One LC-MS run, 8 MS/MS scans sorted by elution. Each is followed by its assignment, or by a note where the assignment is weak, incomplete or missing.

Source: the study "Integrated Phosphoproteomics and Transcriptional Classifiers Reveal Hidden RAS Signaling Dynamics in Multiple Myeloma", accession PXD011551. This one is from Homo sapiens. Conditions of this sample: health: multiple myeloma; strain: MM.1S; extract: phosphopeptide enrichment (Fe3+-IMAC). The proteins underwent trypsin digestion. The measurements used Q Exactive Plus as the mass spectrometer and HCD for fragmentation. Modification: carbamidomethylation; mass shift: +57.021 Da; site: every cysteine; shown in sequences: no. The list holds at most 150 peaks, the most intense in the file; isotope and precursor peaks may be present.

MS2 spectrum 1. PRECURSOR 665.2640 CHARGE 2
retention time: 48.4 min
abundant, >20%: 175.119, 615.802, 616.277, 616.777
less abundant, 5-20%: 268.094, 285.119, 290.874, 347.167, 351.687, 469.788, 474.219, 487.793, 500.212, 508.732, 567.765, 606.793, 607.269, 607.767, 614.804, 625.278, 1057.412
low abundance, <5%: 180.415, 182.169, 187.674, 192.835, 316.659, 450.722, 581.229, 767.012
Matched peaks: no assignments
Proposed sequence: unassigned
Observed mass: 1328.513 Da

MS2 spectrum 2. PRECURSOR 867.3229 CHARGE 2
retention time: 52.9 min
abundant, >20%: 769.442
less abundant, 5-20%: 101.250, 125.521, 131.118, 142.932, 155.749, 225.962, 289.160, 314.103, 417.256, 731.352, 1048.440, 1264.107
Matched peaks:
289.16	y2+
Proposed sequence: GMALFFY[+79.9663]S[+79.9663]HACNR - 0.50; or ICS[+79.9663]DEEEDEEKGGR selected as M+1 - 0.10; or anything else - 0.40
Observed mass: 1732.631 Da

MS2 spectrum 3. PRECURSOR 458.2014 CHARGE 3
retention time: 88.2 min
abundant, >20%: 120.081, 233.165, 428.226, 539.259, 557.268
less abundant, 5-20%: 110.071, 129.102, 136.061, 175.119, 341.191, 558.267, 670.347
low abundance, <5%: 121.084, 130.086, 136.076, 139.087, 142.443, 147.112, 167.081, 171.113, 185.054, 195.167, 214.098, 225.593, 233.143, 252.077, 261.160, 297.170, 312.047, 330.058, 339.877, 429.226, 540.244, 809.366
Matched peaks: no assignments
Proposed sequence: not identified
Observed mass: 1371.582 Da

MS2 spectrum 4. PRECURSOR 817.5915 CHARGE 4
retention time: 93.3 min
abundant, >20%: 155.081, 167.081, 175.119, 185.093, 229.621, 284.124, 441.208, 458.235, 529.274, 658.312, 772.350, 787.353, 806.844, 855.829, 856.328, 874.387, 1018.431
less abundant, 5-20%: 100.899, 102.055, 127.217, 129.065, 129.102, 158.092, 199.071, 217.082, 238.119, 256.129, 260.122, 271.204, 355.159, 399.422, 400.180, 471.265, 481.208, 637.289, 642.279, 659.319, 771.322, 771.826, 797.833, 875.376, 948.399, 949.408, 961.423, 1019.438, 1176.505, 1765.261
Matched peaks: no assignments
Proposed sequence: unassigned
Observed mass: 3266.337 Da

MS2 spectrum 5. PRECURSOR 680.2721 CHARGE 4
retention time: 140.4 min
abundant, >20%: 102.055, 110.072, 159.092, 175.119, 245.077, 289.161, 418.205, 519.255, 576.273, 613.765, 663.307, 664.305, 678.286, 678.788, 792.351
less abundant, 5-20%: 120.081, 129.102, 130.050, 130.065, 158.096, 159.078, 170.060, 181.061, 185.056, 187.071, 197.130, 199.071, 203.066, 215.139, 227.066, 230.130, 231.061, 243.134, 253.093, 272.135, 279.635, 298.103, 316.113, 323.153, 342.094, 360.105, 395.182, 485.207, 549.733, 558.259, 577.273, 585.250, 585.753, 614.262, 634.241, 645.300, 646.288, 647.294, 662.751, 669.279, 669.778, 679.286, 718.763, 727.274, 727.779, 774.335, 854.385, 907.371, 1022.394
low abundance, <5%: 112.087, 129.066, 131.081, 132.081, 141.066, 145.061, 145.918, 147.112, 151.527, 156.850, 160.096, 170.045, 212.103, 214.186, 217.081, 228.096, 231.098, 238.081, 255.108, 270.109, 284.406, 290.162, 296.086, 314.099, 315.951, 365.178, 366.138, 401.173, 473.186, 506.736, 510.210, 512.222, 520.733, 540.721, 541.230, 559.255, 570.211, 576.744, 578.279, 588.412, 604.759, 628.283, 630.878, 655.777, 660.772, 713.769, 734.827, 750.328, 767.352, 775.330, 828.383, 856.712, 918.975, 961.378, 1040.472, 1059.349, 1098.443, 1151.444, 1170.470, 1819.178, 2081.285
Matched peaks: no assignments
Proposed sequence: no reliable match
Observed mass: 2717.059 Da

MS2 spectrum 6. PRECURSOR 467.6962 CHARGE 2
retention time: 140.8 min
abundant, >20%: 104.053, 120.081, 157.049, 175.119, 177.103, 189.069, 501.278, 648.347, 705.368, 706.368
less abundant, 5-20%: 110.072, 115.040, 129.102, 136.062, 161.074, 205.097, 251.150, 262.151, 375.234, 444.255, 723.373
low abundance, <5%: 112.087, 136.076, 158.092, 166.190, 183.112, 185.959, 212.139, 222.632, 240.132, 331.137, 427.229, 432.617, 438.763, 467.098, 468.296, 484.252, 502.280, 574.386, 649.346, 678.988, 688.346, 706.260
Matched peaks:
175.12	y1+
262.15	y2+
375.23	y3+
189.07	b2+
158.09	y1-NH3+
444.26	y4-H3PO4+
222.63	y4-H3PO4++
501.28	y5-H3PO4+
648.35	y6-H3PO4+
705.37	y7-H3PO4+
161.07	a2+
177.10	int. GF-CO
205.10	int. GF
104.05	immonium M
112.09	immonium R-NH3
120.08	immonium F
502.28	y5-H3PO4+ M+1
649.35	y6-H3PO4+ M+1
706.37	y7-H3PO4+ M+1
Proposed sequence: MGFGS[+79.9663]ISR - 0.98
Precursor mass error: -0.1 ppm
From protein: Kazrin (KAZN, Q674X7)
Observed mass: 933.378 Da

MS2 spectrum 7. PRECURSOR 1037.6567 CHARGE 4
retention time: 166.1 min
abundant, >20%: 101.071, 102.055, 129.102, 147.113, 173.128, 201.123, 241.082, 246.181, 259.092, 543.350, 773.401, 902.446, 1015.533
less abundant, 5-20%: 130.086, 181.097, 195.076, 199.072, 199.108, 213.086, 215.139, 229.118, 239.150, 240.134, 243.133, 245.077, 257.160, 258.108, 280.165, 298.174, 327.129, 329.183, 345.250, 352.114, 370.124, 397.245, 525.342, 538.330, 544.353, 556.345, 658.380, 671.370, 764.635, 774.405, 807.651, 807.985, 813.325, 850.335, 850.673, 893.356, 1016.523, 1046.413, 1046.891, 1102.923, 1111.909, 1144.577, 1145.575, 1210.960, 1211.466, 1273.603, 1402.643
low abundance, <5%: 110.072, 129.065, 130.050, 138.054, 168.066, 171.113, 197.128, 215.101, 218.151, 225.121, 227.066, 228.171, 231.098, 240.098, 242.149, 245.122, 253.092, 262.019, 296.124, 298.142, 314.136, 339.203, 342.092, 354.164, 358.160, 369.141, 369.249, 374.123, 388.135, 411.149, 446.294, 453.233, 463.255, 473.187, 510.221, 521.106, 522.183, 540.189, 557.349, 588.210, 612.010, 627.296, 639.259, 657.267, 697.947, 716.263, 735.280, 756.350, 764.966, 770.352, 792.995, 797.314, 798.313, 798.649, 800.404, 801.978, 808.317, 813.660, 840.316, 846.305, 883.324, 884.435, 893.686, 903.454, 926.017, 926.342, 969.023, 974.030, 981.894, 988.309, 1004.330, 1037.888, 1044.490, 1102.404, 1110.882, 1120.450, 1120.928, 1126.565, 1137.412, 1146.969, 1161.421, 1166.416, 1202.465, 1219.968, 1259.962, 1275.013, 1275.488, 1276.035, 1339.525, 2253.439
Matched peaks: no assignments
Proposed sequence: no confident match
Observed mass: 4146.598 Da

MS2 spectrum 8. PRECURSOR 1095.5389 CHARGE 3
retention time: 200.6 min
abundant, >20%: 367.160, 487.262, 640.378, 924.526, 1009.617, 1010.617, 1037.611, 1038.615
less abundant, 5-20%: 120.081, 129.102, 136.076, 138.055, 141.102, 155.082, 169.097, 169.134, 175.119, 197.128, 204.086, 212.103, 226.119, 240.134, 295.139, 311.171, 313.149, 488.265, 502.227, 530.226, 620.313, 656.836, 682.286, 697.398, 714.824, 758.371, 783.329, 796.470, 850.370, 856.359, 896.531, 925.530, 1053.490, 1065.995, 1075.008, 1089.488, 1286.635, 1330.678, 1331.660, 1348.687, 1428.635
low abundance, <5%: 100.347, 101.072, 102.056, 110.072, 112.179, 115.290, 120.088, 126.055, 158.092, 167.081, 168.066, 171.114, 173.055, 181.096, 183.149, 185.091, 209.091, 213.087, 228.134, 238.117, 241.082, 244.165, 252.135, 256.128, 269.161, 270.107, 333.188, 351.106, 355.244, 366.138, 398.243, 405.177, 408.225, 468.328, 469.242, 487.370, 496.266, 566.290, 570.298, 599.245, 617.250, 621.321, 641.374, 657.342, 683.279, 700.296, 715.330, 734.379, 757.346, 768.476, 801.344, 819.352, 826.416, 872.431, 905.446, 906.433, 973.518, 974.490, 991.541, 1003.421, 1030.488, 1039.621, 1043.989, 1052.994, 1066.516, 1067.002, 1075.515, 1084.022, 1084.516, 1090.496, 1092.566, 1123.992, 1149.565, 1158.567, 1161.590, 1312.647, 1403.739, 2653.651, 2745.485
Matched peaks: no assignments
Proposed sequence: no reliable match
Observed mass: 3283.595 Da